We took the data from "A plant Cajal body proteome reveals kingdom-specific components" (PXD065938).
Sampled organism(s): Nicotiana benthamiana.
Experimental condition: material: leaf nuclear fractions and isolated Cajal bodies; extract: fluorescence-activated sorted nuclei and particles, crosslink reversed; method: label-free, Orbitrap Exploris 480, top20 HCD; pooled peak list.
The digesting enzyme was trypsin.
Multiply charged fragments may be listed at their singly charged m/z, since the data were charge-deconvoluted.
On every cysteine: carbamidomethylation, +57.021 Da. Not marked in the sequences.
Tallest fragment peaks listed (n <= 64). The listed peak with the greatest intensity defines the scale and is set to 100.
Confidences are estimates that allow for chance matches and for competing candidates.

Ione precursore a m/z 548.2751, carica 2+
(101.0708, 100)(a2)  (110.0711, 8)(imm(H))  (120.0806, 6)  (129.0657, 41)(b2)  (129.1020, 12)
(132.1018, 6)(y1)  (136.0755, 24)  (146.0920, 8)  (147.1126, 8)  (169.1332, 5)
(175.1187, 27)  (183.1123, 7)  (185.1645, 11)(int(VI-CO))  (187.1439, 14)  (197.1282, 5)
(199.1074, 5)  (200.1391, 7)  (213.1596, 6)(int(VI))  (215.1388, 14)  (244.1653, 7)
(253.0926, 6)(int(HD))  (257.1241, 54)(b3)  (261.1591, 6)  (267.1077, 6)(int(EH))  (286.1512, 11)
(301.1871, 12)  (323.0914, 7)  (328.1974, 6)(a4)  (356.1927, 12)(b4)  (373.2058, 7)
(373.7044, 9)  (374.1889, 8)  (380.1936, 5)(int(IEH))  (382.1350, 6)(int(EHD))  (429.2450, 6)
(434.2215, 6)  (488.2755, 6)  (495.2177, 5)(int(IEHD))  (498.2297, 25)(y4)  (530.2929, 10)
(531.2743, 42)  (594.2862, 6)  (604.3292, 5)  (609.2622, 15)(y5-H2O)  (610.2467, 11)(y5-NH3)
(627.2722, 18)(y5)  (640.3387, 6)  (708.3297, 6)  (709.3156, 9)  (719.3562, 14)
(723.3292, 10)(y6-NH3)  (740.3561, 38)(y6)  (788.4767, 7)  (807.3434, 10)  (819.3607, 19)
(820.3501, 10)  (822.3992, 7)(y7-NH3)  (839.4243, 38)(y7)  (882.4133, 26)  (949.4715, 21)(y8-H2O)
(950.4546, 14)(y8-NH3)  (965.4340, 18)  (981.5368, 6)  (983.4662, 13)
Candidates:
* GAQVIEHDNL [secure, 99%]
Chemical formula: C46H74N14O17
Calculated monoisotopic mass: 1094.5356 Da
Mass error: +0.0 ppm
Backbone bonds with an ion: 6 of 9
Neutral mass: 1094.536 Da